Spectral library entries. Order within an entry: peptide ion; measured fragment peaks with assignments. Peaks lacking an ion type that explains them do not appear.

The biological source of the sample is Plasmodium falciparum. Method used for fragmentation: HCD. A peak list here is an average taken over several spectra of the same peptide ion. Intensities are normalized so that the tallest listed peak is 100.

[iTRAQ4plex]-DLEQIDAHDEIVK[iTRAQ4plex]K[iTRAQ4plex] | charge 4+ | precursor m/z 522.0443
145.1088|17 tag ion
209.1034|12 int. AH
253.0935|9 int. HD
260.1362|9 b1
291.2153|80 y1
331.7442|13 y3++
386.2359|20 y7+++
388.2863|18 y4++
409.9149|26 y8+++
443.8025|19 y5-H2O++
452.8073|44 y5++
502.2636|36 b3
510.3209|100 y6++
517.5422|23 parent-H2O++++
517.7920|23 parent-NH3++++
563.4129|16 y2
578.8509|40 y7++
591.2818|9 b9++
602.3280|9 a4
614.3687|25 y8++
630.3243|52 b4
662.4817|16 y3
671.8830|26 y9++
858.4336|34 b6
929.4723|9 b7
Certainty: very high

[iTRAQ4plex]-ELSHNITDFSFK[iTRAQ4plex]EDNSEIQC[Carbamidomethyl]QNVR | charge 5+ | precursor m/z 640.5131
101.0700|6 Imm-Q
102.0541|9 Imm-E
110.0703|11 Imm-H
133.0419|6 Imm-C(cam)
175.1191|16 y1
274.1521|5 b1
274.1874|7 y2
289.0966|6 int. QC[Carbamidomethyl]
306.1674|25 b4++
363.1889|100 b5++
371.2045|5 y3-NH3
387.2362|5 b2
388.2308|13 y3
419.7311|22 b6++
456.2584|7 b3-H2O
461.2493|10 b7-H2O++
470.2553|7 b7++
499.2627|9 y4-NH3
516.2888|19 y4
518.7623|7 b8-H2O++
519.2589|8 b8-NH3++
527.7683|29 b8++
583.3326|7 a4
593.3172|6 b4-H2O
601.3010|5 b9++
611.3274|15 b4
635.8138|6 b10-H2O++
676.3196|53 y5
725.3707|12 b5
787.3523|20 y6-NH3
804.3781|34 y6
917.4622|7 y7
Certainty: very high

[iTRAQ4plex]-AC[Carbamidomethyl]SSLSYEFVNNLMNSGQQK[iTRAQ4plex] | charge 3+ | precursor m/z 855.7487
136.0758|82 Imm-Y
145.1080|25 tag ion
214.1187|11 int. VN
223.1078|12 int. SY-CO
228.1344|10 int. NL
229.0932|26 int. NN
251.1027|10 int. SY
291.2150|100 y1
293.1132|21 int. YE
342.1773|47 int. NNL
376.1777|16 b2
401.2639|17 y2-H2O
402.2466|36 y2-NH3
419.2741|35 y2
463.2097|18 b3
530.3062|15 y3-NH3
532.2316|34 b4-H2O
550.2421|43 b4
604.3550|39 y4
635.3324|11 a5
645.3160|42 b5-H2O
663.3265|46 b5
691.3871|45 y5
732.3482|84 b6-H2O
750.3586|60 b6
788.4039|16 y6-NH3
805.4305|48 y6
895.4116|36 b7-H2O
913.4227|14 b7
919.4457|11 y7-NH3
936.4708|45 y7
1042.4648|77 b8
1049.5541|11 y8
1189.5306|17 b9
Certainty: very high

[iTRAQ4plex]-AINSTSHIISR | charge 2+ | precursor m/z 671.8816
110.0713|20 Imm-H
145.1086|49 tag ion
175.1188|21 y1
188.1509|15 a1
216.1455|32 b1
375.2352|37 y3
428.2259|19 b7++
443.2739|77 b3
488.3194|30 y4
512.2952|25 b4-H2O
530.3050|27 b4
613.3431|15 b5-H2O
625.3780|43 y5
662.8764|54 parent-H2O++
663.3710|100 parent-NH3++
700.3737|21 b6-H2O
712.4113|48 y6
813.4562|49 y7
855.4419|18 b7
900.4885|62 y8
1014.5321|82 y9
1127.6158|33 y10
Certainty: very high